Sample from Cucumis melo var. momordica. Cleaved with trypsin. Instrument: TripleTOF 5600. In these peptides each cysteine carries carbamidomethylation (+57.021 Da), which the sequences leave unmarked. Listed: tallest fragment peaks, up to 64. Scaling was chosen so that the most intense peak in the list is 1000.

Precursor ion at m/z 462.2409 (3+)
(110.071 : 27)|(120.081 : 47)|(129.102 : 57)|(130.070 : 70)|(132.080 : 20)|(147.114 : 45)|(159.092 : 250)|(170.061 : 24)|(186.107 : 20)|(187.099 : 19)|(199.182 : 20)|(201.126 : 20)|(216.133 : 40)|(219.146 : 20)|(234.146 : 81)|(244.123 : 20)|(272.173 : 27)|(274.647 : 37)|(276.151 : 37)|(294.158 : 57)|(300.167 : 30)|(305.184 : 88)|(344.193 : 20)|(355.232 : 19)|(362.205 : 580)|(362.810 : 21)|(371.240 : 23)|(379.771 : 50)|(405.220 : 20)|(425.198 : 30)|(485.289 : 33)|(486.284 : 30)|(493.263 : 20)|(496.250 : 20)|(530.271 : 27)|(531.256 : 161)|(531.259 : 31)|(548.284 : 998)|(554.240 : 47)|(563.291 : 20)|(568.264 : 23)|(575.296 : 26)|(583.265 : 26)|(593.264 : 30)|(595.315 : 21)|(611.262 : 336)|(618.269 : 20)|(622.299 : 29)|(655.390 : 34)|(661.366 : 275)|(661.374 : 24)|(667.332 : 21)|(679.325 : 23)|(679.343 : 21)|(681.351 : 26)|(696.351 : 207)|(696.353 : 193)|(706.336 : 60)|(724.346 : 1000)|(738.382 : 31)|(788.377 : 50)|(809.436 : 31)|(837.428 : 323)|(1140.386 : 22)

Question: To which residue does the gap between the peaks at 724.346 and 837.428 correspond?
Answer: Delta = 113.082; match: leucine or isoleucine (L/I) (residue mass 113.084).

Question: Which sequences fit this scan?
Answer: GVHMEGLLWGASK (near certain)

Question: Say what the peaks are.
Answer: imm(H) at 110.071 | a2 at 129.102 | y1 at 147.114 | imm(W) at 159.092 | y2-18 at 216.133 | y2 at 234.146 | y5^2 at 274.647 | b3-18 at 276.151 | b3 at 294.158 | y3 at 305.184 | y4-18 at 344.193 | y4 at 362.205 | b4 at 425.198 | y5-18 at 530.271 | y5-17 at 531.256 | y5 at 548.284 | b5 at 554.240 | a6 at 583.265 | b6 at 611.262 | y6 at 661.366 | a7 at 696.353 | b7-18 at 706.336 | b7 at 724.346 | a8 at 809.436 | b8 at 837.428
Likely interfering peptide: FFDHAIGINVPR (3+), giving y2 at 272.173 | y3 at 371.240 | y4 at 485.289 | b5 at 618.269 | y6 at 655.390 | b7 at 788.377